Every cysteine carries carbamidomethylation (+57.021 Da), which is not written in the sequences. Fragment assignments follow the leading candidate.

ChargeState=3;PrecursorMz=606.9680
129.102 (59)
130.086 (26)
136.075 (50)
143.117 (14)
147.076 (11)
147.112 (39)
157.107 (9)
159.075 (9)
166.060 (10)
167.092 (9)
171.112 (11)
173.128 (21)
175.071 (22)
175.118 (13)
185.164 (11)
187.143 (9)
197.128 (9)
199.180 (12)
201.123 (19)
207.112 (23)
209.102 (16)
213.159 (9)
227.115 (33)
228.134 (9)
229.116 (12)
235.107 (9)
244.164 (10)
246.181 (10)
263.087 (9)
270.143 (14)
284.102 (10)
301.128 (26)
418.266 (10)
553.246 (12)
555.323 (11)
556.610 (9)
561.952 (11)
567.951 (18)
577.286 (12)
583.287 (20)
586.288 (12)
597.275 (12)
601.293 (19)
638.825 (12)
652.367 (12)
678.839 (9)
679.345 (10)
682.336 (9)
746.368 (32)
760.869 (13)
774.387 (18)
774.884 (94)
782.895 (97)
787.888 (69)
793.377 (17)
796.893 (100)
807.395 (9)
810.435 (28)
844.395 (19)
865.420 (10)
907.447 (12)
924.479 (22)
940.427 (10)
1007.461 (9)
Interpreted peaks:
- y2+ +HA, 227.115
- b5+, 555.323
- b7+ +CE, 844.395
- b8+ +Y, 1007.461
- b10++ +LR, 638.825
- b11++ +S, 682.336
- b13++ +AG, 746.368
- b14++ +T, 796.893
- b15++ +H, 865.420
- y2-H2O+, 209.102
- b14-H2O++, 787.888
- parent-NH3+++, 601.293
- imm(Y), 136.075
Best match: RVVEACEYLRSAGTHA
How sure: confident, 99%
Calculated mass: 1817.8843 Da
Precursor error: -1.2 ppm
Explained intensity: 30%
Precursor neutral mass: 1817.882 Da
Residues whose order the peaks leave open: R1-A5, C6-E7, L9-R10, A12-G13

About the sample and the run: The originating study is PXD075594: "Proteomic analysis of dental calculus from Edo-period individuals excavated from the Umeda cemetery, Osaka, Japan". Sample details: organism: Homo sapiens; material: dental calculus (archaeological). Protein cleavage by trypsin. MS2 spectra: HCD, acquired on Q Exactive Plus.